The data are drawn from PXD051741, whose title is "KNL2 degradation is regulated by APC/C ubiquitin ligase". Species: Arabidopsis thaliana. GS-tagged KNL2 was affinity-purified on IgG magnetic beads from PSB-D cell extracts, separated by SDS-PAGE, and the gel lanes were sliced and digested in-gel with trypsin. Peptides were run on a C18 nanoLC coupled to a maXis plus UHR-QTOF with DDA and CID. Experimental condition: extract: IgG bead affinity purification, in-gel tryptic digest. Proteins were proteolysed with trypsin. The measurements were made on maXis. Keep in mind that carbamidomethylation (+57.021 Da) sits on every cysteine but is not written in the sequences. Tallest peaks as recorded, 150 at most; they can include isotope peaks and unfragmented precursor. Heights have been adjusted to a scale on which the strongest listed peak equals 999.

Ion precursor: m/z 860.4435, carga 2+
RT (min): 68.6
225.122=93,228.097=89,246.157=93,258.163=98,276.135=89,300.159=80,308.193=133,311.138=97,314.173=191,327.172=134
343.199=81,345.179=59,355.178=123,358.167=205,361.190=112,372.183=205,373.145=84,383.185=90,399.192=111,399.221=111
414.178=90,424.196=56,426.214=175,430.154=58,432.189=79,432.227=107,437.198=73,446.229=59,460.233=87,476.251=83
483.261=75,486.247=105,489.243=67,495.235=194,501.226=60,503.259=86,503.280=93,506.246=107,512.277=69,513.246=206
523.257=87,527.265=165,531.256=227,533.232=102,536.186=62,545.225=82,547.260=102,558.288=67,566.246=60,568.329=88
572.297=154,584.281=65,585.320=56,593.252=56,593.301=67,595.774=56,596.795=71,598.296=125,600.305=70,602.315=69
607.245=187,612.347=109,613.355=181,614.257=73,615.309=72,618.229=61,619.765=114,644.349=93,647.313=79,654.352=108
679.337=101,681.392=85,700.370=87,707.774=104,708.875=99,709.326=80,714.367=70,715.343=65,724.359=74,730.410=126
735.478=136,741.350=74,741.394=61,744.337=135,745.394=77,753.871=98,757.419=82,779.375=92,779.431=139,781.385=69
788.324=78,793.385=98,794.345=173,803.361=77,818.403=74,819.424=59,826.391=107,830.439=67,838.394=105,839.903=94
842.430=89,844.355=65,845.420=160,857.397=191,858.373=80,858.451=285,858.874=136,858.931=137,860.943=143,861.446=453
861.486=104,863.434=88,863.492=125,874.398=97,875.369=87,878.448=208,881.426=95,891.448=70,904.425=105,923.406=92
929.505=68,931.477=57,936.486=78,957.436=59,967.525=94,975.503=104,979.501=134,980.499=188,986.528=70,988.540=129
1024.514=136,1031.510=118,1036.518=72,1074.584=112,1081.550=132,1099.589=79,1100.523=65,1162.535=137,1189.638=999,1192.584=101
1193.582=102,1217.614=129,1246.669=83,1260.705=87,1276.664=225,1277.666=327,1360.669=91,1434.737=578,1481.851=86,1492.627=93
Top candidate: VWSASPLTFAIWDAR, 99%
Mods: none
Monoisotopic mass: 1718.8780 Da
Precursor error: -3.3 ppm
Intensity explained: 25%
Backbone bonds with an ion: 8 of 14
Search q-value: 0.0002
Neutral mass: 1718.872 Da
Peaks accounted for: 246.157 is y2, 361.190 is y3, 547.260 is y4, 878.448 is y7, 979.501 is y8, 1189.638 is y10, 1276.664 is y11, 1434.737 is y13, 531.256 is b5, 741.394 is b7, 842.430 is b8, 714.367 is y6-NH3, 1074.584 is y9-H2O, 708.875 is y13-H2O^2+, 355.178 is b3-H2O, 426.214 is b4-H2O, 513.246 is b5-H2O, 258.163 is a2, 503.259 is a5, 399.221 is internal-SPLT, 432.189 is internal-WSAS, 1277.666 is y11 M+1